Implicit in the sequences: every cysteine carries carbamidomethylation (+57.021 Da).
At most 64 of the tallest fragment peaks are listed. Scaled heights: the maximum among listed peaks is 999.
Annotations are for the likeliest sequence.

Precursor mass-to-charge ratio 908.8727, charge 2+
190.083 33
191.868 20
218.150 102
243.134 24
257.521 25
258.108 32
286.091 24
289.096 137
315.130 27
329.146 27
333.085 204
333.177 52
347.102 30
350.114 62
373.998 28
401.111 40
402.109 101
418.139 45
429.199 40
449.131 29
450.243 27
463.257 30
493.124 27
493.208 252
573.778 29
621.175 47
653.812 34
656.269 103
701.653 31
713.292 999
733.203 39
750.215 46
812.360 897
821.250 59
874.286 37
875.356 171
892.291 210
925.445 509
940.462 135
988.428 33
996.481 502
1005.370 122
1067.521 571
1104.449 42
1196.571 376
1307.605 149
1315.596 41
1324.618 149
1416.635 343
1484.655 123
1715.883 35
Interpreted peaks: 218.150 is y2, 258.108 is internal QE, 289.096 is internal CQ, 329.146 is internal QEA, 333.085 is b3, 333.177 is y3, 347.102 is internal CDA, 418.139 is internal CQE, 493.208 is y4, 621.175 is b5, 653.812 is y12-H2O++, 656.269 is y5, 713.292 is y6, 750.215 is b6, 812.360 is y7, 821.250 is b7, 874.286 is b8-H2O, 892.291 is b8, 925.445 is y8, 996.481 is y9, 1005.370 is b9, 1067.521 is y10, 1104.449 is b10, 1196.571 is y11, 1307.605 is y12-NH3, 1324.618 is y12, 1484.655 is y13
Candidates, best first:
1. DGCCQEAAIVGYCDAK (secure, 99%)
Formula: C72H113N21O28S3; Calculated mass: 1815.7226 Da; Mass error: +4.5 ppm; Explained intensity: 81%; Source protein: Profilin-2 (PFN2, P35080); Precursor neutral mass: 1815.731 Da

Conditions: Species of origin: Homo sapiens. Sample details: run type: fraction series; material: cell lysate tryptic digest; method: 2D SCX-RP UHPLC-MS/MS, long gradients; fraction: SCX 10 mM salt step. For these spectra the fragmentation method was HCD.